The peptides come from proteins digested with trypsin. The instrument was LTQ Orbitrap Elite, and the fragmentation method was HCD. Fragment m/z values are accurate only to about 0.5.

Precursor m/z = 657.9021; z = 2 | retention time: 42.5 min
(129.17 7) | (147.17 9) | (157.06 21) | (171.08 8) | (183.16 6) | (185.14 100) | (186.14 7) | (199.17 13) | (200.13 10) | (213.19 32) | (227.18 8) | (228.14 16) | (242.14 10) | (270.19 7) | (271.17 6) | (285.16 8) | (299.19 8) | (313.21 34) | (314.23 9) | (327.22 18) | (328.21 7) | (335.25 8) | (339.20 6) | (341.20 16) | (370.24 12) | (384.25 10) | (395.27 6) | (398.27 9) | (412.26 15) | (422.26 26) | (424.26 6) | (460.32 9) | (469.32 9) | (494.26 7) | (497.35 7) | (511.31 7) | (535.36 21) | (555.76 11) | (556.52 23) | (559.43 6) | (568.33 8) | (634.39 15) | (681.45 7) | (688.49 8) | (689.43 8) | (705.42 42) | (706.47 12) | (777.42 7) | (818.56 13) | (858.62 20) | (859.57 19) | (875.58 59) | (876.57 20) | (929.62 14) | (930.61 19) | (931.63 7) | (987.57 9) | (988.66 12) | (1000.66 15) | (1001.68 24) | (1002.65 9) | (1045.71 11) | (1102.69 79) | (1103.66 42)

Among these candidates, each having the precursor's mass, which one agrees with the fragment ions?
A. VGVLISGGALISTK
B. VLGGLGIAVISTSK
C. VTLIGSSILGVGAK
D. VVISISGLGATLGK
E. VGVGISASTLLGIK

Best fit: B

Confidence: 99%
Assigned peaks: y1 147.17, y3 335.25, y5 535.36, y6 634.39, y7 705.42, y8 818.56, y9 875.58, y10 988.66, y11 1045.71, y12 1102.69, b2 213.19, b3 270.19, b4 327.22, b6 497.35, b8 681.45, y1-H2O 129.17, a2 185.14, a3 242.14, a4 299.19, a5 412.26, a6 469.32, y4 or b5-H2O 422.26, y7+i 706.47, y9+i 876.57, y12+i 1103.66